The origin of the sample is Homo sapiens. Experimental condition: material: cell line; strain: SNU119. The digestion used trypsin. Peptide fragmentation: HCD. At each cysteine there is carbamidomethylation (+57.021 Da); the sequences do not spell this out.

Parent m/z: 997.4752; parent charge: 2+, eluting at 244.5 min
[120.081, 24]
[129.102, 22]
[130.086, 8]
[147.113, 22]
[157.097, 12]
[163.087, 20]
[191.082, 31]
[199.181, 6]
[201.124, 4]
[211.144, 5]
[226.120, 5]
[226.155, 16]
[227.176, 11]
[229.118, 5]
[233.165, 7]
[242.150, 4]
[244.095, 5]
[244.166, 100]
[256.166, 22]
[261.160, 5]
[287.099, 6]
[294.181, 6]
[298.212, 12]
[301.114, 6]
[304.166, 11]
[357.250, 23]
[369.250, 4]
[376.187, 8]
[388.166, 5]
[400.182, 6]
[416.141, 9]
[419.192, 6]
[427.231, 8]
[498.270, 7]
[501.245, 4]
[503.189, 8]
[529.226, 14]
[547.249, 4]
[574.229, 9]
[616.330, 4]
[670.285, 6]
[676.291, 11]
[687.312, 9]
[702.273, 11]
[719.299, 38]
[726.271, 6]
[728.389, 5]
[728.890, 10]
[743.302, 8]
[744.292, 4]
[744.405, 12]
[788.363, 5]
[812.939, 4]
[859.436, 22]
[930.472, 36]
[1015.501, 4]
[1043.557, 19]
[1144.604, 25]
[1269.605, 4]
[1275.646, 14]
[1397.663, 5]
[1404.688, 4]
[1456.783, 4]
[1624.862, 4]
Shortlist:
#1 [Carbamyl]-FLDGNEMTLADCNLLPK: 0.99
PTMs: carbamylation on the N-terminus; Formula: C85H136N22O29S2; Calculated mass: 1992.9285 Da; Share of listed intensity explained: 71%; Backbone bonds with an ion: 13 of 16; From protein: Chloride intracellular channel protein 4 (CLIC4, Q9Y696); Protein positions: 178-194
Identified fragments: imm F at 120.081, y1-H2O at 129.102, y1-NH3 at 130.086, y1 at 147.113, a1 at 163.087, b1 at 191.082, internal-LL-CO at 199.181, internal-LD-CO at 201.124, internal-LP at 211.144, y2-H2O at 226.155, internal-LL at 227.176, internal-LD at 229.118, internal-NE at 244.095, y2 at 244.166, internal-DGN at 287.099, internal-GNE at 301.114, b2 at 304.166, y3 at 357.250, internal-CNL at 388.166, internal-LDGN at 400.182, internal-DGNE at 416.141, b3 at 419.192, internal-DCNL at 503.189, b6-NH3 at 702.273, b6 at 719.299, y6 at 744.405, y7 at 859.436, y8 at 930.472, y9 at 1043.557, y10 at 1144.604, y11 at 1275.646, y12 at 1404.688